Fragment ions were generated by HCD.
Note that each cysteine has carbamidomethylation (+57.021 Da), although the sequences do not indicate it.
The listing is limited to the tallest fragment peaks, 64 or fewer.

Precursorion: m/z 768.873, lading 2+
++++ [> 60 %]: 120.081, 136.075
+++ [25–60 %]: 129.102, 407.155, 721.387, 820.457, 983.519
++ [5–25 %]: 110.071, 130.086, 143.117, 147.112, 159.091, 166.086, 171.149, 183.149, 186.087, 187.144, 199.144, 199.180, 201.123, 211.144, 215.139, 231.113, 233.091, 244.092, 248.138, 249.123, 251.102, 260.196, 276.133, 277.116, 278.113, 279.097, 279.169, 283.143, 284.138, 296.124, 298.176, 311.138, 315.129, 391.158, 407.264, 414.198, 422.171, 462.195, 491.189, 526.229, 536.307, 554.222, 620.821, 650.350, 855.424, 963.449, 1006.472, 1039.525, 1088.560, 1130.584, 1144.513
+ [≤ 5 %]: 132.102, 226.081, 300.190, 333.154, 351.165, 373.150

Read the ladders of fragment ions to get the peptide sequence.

From precursor m/z 768.873 and charge 2+, the neutral mass comes to 1535.731 Da.

y ions read from the C-terminal end; the starting point is water plus a proton (19.018):
y1 147.112: +128.094 = K
y2 260.196: +113.084 = L/I
y3 407.264: +147.068 = F
y4 536.307: +129.043 = E
y5 650.350: +114.043 = N
y6 721.387: +71.037 = A
y7 820.457: +99.070 = V
y8 983.519: +163.062 = Y
y9 1130.584: +147.065 = F
What is left from the last y ion to MH+: 406.15 = a gap, left open

b series, read from the N-terminus, starting from a proton (1.007):
b2 279.097: +278.090 = a gap that could be D + Y, or F + M, or M + M(+15.99)
b3 407.155: +128.058 = Q
b4 554.222: +147.067 = F

Result: (278.090 Da)QFYVANEFLK, incomplete where a mass is shown. L is written for L/I.

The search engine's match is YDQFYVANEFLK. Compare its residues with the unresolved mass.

Gap 278.090 -> YD (278.090)
The peptide's calculated mass is 1535.730 Da.

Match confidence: 0.99
Peak assignments:
120.081: imm. F
129.102: y1-H2O
130.086: y1-NH3
136.075: imm. Y
147.112: y1
186.087: int AN
244.092: int DQ
248.138: int QF-CO
249.123: int EF-CO
251.102: a2
260.196: y2
276.133: int QF
277.116: int EF
279.097: b2
283.143: int FY-CO
311.138: int FY
315.129: int ANE
391.158: int DQF
407.155: b3
407.264: y3
414.198: int VANE
462.195: int ANEF
526.229: a4
536.307: y4
554.222: b4
620.821: y10-H2O++
650.350: y5
721.387: y6
820.457: y7
983.519: y8
1130.584: y9